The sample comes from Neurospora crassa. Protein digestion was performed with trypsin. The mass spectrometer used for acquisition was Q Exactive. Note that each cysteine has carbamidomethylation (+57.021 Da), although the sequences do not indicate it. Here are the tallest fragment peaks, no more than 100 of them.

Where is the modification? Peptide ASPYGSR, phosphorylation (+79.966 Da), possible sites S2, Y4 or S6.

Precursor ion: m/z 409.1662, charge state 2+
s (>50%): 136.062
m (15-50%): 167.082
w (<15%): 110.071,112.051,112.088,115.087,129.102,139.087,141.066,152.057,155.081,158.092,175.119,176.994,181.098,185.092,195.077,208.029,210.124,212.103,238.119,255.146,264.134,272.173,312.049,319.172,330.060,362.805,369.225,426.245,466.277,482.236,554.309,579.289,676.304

The peptide is AS(ph)PYGSR; the site is S2. The fragment evidence, y_4 at 482.236 and y_5 at 579.289, agrees with S2 but not with Y4. Compatible with y_3 at 319.172, y_4 at 482.236 and y_5 at 579.289: S2. Not compatible: S6.

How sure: confident, 99%
Assignments:
  112.088 Imm-R-NH3
  141.066 b_2-H3PO4
  158.092 y_1-NH3
  175.119 y_1
  238.119 b_3-H3PO4
  319.172 y_3
  482.236 y_4
  579.289 y_5